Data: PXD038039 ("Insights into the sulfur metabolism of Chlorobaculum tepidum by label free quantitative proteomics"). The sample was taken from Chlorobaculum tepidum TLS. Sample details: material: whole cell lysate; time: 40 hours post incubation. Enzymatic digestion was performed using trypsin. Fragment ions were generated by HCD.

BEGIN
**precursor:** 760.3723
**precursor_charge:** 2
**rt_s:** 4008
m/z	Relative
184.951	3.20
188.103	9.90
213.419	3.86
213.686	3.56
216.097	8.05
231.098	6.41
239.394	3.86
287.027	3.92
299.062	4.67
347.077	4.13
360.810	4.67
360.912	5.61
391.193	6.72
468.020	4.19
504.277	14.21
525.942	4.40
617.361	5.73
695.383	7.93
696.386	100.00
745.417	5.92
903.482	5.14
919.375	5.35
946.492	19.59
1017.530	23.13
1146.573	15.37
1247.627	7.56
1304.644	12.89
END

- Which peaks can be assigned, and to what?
  188.10: a2 | 216.10: b2 | 231.10: TE internal | 391.19: y3 | 504.28: y4 | 617.36: y5 | 745.42: y6 | 946.49: y8 | 1017.53: y9 | 1146.57: y10 | 1247.63: y11 | 1304.64: y12

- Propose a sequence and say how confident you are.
    NTGTEASNQILSER (confidence 99%)

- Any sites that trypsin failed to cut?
  Missed sites: 0.

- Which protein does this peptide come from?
  OmpA family protein (CT1353, Q8KCR0), residues 152 to 165.